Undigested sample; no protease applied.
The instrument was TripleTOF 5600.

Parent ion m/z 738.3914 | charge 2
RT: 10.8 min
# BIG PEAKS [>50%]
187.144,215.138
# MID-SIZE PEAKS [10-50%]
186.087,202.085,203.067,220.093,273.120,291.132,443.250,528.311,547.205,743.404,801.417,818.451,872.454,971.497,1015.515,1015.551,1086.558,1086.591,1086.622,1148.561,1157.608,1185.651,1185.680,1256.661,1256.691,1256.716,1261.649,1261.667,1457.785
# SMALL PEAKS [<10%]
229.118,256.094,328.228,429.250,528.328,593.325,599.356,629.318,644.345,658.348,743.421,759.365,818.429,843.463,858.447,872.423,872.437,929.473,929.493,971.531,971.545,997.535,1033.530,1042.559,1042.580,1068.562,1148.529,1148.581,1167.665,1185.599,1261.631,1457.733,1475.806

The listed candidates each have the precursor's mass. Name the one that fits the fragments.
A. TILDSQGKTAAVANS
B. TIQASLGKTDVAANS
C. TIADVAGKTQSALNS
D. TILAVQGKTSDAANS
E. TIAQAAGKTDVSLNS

Answer: A (TILDSQGKTAAVANS).

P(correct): 99%
Explained peaks: 220.093 y2, 291.132 y3, 818.429 y9, 1033.530 y11, 1148.561 y12, 1261.631 y13, 215.138 b2, 328.228 b3, 443.250 b4, 658.348 b6, 843.463 b8, 1015.551 b10, 1086.591 b11, 1185.651 b12, 593.325 b12 2+, 1256.691 b13, 202.085 y2-H2O, 203.067 y2-NH3, 273.120 y3-H2O, 743.404 y8-H2O, 801.417 y9-NH3, 929.473 y10-NH3, 1015.515 y11-H2O, 997.535 b10-H2O, 1068.562 b11-H2O, 187.144 a2, 186.087 int(QG), 229.118 int(LD)